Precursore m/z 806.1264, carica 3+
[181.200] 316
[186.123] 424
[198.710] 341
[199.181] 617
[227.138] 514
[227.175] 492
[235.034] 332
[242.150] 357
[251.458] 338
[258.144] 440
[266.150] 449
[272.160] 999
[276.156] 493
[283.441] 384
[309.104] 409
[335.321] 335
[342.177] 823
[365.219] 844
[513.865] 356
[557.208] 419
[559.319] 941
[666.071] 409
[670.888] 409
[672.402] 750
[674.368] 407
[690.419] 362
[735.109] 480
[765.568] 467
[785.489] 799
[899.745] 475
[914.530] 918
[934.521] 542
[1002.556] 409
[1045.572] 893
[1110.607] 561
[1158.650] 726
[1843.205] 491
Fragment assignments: 559.32 = y5, 672.40 = y6 +I, 785.49 = y7 +L, 914.53 = y8 +E, 1045.57 = y9 +M, 1158.65 = y10 +I, 272.16 = b3 +TGL, 342.18 = INN internal
Putative peptide: TGLFGGAGVGKTVLIMELINNIAK
Certainty: 90%
Theoretical neutral mass: 2415.3560 Da | Precursor error: +0.6 ppm | Protein: ATP synthase subunit beta 2 (atpD2, Q8KAC9) | Protein positions: 147-170 | Taxon: Chlorobaculum tepidum | Precursor neutral mass: 2415.357 Da | Order not shown by the fragments: T1-L3, F4-L14, N20-K24

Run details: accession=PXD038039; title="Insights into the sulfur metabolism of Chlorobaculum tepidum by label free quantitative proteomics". The sample was taken from Chlorobaculum tepidum TLS. Recorded for this sample: material: whole cell lysate; time: 40 hours post incubation. The sample was digested using trypsin. Fragmentation was done with HCD.